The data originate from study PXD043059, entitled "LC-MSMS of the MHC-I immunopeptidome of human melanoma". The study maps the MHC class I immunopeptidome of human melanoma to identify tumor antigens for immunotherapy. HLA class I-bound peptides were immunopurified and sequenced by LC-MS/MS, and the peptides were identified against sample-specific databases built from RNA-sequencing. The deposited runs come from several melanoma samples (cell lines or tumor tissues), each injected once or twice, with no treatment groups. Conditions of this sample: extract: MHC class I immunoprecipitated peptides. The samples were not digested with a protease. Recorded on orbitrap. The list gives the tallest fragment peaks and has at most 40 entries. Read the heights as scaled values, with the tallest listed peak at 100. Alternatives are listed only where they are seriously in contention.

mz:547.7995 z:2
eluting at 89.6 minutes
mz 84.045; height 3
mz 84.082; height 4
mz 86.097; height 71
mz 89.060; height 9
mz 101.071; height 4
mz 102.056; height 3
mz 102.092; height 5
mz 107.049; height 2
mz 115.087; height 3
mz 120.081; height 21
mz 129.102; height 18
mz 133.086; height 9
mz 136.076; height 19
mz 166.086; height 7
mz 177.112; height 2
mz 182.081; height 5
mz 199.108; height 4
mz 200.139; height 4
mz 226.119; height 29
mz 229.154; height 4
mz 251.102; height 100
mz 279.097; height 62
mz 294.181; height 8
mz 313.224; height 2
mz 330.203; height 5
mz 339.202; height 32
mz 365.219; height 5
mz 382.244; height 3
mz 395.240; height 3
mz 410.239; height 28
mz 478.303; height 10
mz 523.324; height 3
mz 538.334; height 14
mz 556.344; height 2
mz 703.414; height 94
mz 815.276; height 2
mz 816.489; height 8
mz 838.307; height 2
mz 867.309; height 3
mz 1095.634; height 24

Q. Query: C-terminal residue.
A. That is phenylalanine (F).

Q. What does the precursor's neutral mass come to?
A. It comes to 1093.584 Da, via (m/z − 1.00728) × 2.

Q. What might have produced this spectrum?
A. DYIPQLAKF - secure, 99%

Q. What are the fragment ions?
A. y1 = 166.086 | y2 = 294.181 | y3 = 365.219 | y4 = 478.303 | y6 = 703.414 | y7 = 816.489 | b2 = 279.097 | a2 = 251.102 | int. AK = 200.139 | int. PQ = 226.119 | int. LAK = 313.224 | int. IPQ = 339.202 | int. PQLA = 410.239 | int. PQLAK = 538.334 | imm. Q-NH3 = 84.045 | imm. K-NH3 = 84.082 | imm. L/I = 86.097 | imm. Q = 101.071 | imm. F = 120.081 | imm. Y = 136.076